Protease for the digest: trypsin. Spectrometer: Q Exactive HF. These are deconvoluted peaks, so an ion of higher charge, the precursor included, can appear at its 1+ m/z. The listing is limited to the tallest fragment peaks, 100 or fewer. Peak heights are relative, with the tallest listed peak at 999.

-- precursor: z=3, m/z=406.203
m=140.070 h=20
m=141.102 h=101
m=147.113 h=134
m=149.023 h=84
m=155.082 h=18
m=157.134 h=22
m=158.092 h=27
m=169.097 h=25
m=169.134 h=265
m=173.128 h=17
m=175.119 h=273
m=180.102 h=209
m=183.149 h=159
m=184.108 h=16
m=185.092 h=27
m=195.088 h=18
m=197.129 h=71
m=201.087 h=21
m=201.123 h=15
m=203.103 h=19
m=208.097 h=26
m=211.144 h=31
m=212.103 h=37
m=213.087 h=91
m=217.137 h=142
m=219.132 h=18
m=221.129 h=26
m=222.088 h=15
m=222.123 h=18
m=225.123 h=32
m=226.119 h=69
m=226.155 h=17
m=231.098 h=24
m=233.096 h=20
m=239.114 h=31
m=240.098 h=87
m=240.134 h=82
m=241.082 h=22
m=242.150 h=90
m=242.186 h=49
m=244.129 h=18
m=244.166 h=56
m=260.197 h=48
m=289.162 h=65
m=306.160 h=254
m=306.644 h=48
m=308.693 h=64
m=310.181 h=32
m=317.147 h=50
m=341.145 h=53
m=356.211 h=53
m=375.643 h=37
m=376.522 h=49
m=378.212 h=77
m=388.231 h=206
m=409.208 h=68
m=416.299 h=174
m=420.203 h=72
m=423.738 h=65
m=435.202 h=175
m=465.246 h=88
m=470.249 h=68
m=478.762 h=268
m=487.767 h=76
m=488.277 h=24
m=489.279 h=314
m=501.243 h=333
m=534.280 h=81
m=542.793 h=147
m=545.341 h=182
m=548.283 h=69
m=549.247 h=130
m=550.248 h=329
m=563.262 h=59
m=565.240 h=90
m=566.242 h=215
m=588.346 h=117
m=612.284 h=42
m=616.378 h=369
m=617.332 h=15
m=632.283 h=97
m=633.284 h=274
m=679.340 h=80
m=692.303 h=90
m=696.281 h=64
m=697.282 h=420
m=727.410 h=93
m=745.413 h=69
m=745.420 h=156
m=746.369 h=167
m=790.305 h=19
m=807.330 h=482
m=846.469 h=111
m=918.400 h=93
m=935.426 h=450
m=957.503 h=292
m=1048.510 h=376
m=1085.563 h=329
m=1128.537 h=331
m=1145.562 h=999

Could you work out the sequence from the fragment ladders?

Precursor m/z 406.203, charge 3+, neutral mass 1215.587 Da.

y-ion series, C-terminus onward, starting at 19.018 (water plus a proton):
y1 175.119: +156.101 = R
y2 306.160: +131.041 = M
y3 435.202: +129.042 = E
y4 563.262: +128.060 = Q
y5 692.303: +129.041 = E
y6 807.330: +115.027 = D
y7 935.426: +128.096 = K
y8 1048.510: +113.084 = L/I
y9 1145.562: +97.052 = P
Delta mass, final y ion to intact peptide (MH+): 71.03 = A

The match is the peptide APLKDEQEMR. Its calculated mass is 1215.592 Da. The ladders do not distinguish L from I.

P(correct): 0.99
Assigned peaks:
141.102  a2+
158.092  y1-NH3+
169.097  b2+
175.119  y1+
197.129  b4-NH3++
306.160  y2+
435.202  y3+
563.262  y4+
692.303  y5+
790.305  y6-NH3+
807.330  y6+
918.400  y7-NH3+
935.426  y7+
1048.510  y8+
1128.537  y9-NH3+
1145.562  y9+